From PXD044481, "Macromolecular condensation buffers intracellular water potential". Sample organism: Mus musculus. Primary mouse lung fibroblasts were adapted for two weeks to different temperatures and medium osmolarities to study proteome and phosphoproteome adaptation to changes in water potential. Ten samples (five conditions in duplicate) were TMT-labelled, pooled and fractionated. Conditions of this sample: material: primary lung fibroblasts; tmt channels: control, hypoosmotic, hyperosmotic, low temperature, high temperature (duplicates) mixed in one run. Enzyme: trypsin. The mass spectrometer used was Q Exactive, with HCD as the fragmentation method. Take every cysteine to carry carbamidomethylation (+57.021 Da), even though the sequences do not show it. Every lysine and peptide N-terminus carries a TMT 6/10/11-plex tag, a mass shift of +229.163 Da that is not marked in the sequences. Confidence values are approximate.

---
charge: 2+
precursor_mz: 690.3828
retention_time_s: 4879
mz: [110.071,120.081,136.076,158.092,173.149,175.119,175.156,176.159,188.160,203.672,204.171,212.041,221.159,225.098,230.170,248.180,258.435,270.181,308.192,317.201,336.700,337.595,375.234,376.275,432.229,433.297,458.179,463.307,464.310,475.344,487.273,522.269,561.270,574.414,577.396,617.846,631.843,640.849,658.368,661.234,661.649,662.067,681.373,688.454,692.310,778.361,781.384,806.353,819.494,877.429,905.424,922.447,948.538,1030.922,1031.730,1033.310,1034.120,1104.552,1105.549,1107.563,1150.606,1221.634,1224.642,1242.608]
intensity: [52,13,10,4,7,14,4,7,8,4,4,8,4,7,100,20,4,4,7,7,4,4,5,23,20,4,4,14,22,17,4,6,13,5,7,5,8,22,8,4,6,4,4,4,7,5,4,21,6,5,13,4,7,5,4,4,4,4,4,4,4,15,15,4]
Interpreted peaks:
| m/z | ion |
|---|---|
| 475.344 | y2 +KV |
| 574.414 | y3 +V |
| 688.454 | y4 +N |
| 819.494 | y5 +M |
| 948.538 | y6 +E |
| 317.201 | b1 +S |
| 432.229 | b2 +D |
| 561.270 | b3 +E |
| 692.310 | b4 +M |
| 806.353 | b5 +N |
| 905.424 | b6 +V |
| 631.843 | b7 2+ +K |
| 778.361 | a5 |
| 877.429 | a6 |
| 681.373 | precursor-H2O 2+ |
| 230.170 | whole tag |
Assignment: SDEMNVKV
How sure: 0.99
Chemical formula: C53[13C]8H104N12[15N]2O19S | Calculated monoisotopic mass: 1378.7532 Da | Precursor mass error: -1.6 ppm | Cleavages seen: 7 of 7 | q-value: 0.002 | Source protein: Myosin light polypeptide 6 (Myl6, Q60605) | Position in protein: 57-64 | Taxon: Mus musculus | Specificity: one end was not made by the enzyme | Order not shown by the fragments: none